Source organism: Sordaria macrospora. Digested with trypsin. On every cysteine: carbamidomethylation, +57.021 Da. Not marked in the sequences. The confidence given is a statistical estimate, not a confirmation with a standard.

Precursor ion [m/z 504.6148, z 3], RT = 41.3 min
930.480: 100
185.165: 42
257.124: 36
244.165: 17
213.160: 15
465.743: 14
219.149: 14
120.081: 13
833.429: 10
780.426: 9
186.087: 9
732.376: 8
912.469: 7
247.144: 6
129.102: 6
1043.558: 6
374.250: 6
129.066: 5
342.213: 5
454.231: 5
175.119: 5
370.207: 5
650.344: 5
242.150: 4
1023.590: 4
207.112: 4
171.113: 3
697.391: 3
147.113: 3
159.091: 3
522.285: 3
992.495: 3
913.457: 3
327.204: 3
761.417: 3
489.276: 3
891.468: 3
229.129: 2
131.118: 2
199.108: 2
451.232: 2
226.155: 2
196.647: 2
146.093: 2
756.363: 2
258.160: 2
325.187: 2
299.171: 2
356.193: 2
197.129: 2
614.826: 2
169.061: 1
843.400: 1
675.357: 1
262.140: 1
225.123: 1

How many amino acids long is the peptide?
Number of residues: 14.

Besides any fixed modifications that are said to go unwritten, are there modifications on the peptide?
None to report.

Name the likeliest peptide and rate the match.
LVAGQIPTGWDAKR [very high, 99%]

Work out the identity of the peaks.
- 930.480: y8
- 185.165: a2
- 257.124: int AGQ
- 213.160: b2
- 465.743: y8^2+
- 833.429: y7
- 186.087: int GQ
- 732.376: y6
- 912.469: y8-H2O
- 1043.558: y9
- 374.250: y3
- 129.066: int AG
- 175.119: y1
- 370.207: int AGQI
- 650.344: y12^2+
- 242.150: int QI
- 171.113: int VA
- 159.091: W immonium
- 522.285: y9^2+
- 913.457: y8-NH3
- 489.276: y4
- 199.108: int PT
- 299.171: int GQI
- 356.193: int VAGQ
- 614.826: y11^2+
- 675.357: y5

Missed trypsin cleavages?
Yes, 1: after K13.

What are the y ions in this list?
y1, y3, y4, y5, y6, y7, y8, y9, y11 and y12.

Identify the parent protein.
Fatty acid synthase subunit alpha (SMACR_00841, A0A8S8ZM27), residues 709 to 722.